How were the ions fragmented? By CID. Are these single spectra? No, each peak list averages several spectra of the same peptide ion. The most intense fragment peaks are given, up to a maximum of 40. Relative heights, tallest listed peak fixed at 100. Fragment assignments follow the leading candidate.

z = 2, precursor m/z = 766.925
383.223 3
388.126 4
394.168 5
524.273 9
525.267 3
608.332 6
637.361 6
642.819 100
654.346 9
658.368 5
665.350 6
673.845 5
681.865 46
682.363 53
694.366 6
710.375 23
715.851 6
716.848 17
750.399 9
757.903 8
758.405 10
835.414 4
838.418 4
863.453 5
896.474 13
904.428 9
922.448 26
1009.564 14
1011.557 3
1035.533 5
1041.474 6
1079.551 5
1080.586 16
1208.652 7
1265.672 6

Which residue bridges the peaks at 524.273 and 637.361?
The spacing comes out at 113.088. That corresponds to leucine or isoleucine (L/I), residue mass 113.084.

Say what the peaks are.
524.27: b6
525.27: b6 M+1
637.36: b7
654.35: y6
681.87: y13 2+
682.36: y13 2+ M+1
710.38: y14 2+
750.40: y7-NH3
757.90: prec-H2O 2+
758.41: prec-NH3 2+
896.47: y8
1009.56: y9
1079.55: b11
1080.59: y10
1208.65: y11
1265.67: y12

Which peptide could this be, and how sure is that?
LGPGQAIELEAHAVK - 99%